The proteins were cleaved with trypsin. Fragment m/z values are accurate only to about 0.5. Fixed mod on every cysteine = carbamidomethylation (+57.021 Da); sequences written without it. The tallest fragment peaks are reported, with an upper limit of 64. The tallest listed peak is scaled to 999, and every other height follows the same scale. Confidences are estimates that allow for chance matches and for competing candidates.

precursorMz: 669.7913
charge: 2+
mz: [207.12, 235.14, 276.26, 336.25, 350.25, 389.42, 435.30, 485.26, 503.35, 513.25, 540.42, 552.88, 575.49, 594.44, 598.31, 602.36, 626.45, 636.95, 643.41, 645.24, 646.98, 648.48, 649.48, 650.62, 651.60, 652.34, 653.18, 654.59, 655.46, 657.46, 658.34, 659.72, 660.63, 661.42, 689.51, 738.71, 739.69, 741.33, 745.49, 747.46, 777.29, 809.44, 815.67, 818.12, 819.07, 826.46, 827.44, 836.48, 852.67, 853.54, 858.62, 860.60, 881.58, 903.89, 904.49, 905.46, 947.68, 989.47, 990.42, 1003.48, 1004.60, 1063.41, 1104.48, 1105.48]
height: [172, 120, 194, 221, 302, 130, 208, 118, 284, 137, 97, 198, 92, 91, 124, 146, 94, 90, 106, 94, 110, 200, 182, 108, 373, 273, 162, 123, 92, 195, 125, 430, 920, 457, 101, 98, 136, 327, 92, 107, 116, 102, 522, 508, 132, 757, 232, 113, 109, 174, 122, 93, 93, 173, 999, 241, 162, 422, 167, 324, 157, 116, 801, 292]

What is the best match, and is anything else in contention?
SFDYCYNLTR 99%

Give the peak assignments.
a2 (207.12); b2 (235.14); y2 (276.26); b3 (350.25); y3 (389.42); a4 (485.26); y4 (503.35); b4 (513.25); y8^2+ (552.88); y9^2+ (626.45); a5 (645.24); prec-H2O^2+ (660.63); y6-NH3 (809.44); y6 (826.46); y6 M+1 (827.44); b6 (836.48); y7 (989.47); y7 M+1 (990.42); b8 (1063.41); y8 (1104.48); y8 M+1 (1105.48)

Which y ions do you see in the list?
y2, y3, y4, y6, y7, y8 and y9.